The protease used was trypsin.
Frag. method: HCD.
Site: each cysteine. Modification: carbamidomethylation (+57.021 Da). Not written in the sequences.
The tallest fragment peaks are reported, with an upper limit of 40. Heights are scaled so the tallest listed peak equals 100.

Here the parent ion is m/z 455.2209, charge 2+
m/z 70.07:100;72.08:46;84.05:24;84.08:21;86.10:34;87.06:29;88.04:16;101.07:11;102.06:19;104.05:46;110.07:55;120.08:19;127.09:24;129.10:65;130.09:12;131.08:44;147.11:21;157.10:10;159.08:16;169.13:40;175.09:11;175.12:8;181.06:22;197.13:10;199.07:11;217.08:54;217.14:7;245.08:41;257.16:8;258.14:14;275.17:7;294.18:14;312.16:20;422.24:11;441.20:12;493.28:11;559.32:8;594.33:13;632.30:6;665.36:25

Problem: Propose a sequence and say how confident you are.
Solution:
* DEATAGAFK (prob. 0.99)

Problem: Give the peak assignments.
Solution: 147.11 y1 +K, 294.18 y2 +F, 422.24 y4 +GA, 493.28 y5 +A, 594.33 y6 +T, 665.36 y7 +A, 245.08 b2 +DE, 129.10 y1-H2O, 130.09 y1-NH3, 88.04 a1, 217.08 a2, 84.05 immonium E-H2O, 84.08 immonium K-NH3, 102.06 immonium E, 120.08 immonium F